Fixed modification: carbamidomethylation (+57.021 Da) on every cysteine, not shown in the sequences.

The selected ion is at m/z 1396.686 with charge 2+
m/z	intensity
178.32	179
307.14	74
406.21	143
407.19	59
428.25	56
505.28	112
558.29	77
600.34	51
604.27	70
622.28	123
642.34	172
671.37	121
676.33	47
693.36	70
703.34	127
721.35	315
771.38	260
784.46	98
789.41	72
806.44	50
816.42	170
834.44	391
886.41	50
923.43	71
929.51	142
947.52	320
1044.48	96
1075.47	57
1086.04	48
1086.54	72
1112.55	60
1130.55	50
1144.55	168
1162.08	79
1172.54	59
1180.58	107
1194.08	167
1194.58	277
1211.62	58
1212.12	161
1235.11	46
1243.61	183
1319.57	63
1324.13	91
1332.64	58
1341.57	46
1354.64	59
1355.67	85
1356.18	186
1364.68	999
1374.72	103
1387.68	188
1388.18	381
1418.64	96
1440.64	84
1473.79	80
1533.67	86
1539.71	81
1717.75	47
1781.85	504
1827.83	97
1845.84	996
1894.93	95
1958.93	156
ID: YAATSQVLLPSKDVM(+15.99)QGTDEHVVCK
Certainty: 99%
Modified residues: oxidation on M15; Elemental formula: C119H194N32O41S2; Calculated monoisotopic mass: 2791.3521 Da; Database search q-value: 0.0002; Taxon: Homo sapiens; Observed mass: 2791.357 Da; Residues whose order the peaks leave open: Y1-T4, S5-Q6, P10-K12, G17-T18, C24-K25
Peak identities:
1364.68,precursor-CH4SO 2+
1845.84,y16
1781.85,y16-CH4SO
834.44,b8
1388.18,precursor-NH3 2+
947.52,b9
721.35,b7
1194.58,b22 2+ iso1
771.38,y6
1387.68,precursor-H2O 2+
1243.61,b23 2+
642.34,y5
816.42,b8-H2O
1144.55,b21 2+
1194.08,b22 2+
1958.93,y17
406.21,y3
929.51,b9-H2O
703.34,b7-H2O
622.28,b6
505.28,y4
1374.72,b13
1827.83,y16-H2O
1044.48,y9
1418.64,y12
1894.93,y17-CH4SO
1533.67,y13
1473.79,b14
307.14,y2
1086.54,y19 2+ iso1
923.43,y16 2+
604.27,b6-H2O
693.36,a7
1319.57,y11
407.19,b4
1172.54,y10
1354.64,y12-CH4SO
428.25,internal SQVL
886.41,y7
806.44,a8
1086.04,y19 2+
1235.11,b23-NH3 2+

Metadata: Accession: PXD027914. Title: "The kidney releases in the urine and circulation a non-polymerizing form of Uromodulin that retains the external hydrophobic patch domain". Taxonomy: Homo sapiens. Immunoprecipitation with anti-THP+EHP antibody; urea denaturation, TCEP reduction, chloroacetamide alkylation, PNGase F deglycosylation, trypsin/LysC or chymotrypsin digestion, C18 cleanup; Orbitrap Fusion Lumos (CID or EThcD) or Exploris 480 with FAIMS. Conditions of this sample: method: Orbitrap Fusion Lumos, trypsin digest, EThcD. The protease used was trypsin. Spectra were acquired by HCD fragmentation.